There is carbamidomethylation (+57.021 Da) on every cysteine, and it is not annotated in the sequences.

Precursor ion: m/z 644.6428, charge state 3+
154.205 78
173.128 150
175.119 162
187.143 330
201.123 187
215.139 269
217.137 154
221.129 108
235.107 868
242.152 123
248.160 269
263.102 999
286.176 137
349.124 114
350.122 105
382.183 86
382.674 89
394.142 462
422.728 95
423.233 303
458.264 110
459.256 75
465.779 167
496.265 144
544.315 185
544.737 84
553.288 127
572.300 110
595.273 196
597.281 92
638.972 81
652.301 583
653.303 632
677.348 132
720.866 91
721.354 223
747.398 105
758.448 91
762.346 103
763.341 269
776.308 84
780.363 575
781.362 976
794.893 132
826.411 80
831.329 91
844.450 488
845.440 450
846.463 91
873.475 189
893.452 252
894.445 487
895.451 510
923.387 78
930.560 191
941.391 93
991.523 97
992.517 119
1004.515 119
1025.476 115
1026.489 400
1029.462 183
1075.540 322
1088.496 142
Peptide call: QDTFSGTGFFPLDRDTK
Confidence: 90%
Modified residues: none
Precursor error: +0.2 ppm
Share of listed intensity explained: 13%
Cleavages seen: 6 of 16
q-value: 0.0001
Observed mass: 1930.907 Da
Residues the ladder does not order: Q1-F4, G6-F9, L12-D15, T16-K17
Interpreted peaks:
154.205 78 = ?
173.128 150 = ?
175.119 162 = ?
187.143 330 = ?
201.123 187 = ?
215.139 269 = ?
217.137 154 = ?
221.129 108 = ?
235.107 868 = ?
242.152 123 = ?
248.160 269 = y2
263.102 999 = ?
286.176 137 = ?
349.124 114 = ?
350.122 105 = ?
382.183 86 = ?
382.674 89 = ?
394.142 462 = ?
422.728 95 = y7^2
423.233 303 = ?
458.264 110 = ?
459.256 75 = ?
465.779 167 = ?
496.265 144 = y8^2
544.315 185 = ?
544.737 84 = ?
553.288 127 = ?
572.300 110 = ?
595.273 196 = ?
597.281 92 = ?
638.972 81 = precursor-17^3
652.301 583 = ?
653.303 632 = ?
677.348 132 = y12^2
720.866 91 = y13^2
721.354 223 = ?
747.398 105 = y6
758.448 91 = ?
762.346 103 = ?
763.341 269 = ?
776.308 84 = b8-18
780.363 575 = ?
781.362 976 = ?
794.893 132 = ?
826.411 80 = ?
831.329 91 = ?
844.450 488 = y7
845.440 450 = ?
846.463 91 = ?
873.475 189 = ?
893.452 252 = ?
894.445 487 = ?
895.451 510 = ?
923.387 78 = b9-18
930.560 191 = ?
941.391 93 = b9
991.523 97 = y8
992.517 119 = y8 M+1
1004.515 119 = ?
1025.476 115 = ?
1026.489 400 = ?
1029.462 183 = ?
1075.540 322 = ?
1088.496 142 = ?
Likely interfering peptide: DFMIQGGDFTR, 2+, precursor 643.79. Ions: y1 175.119, b2 263.102, b3 394.142, y3 423.233, y6 652.301, y7 780.363

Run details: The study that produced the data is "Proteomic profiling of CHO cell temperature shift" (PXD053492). This sample is of Cricetulus griseus origin. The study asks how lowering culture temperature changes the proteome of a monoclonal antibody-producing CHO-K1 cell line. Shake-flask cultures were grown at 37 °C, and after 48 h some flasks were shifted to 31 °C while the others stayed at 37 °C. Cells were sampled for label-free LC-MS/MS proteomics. The sample: strain: CHO-K1 (monoclonal antibody producing); material: cells; medium: SFM-II; treatment: temperature shift to 31 °C. The digestion used trypsin. Instrument: Orbitrap Eclipse, HCD.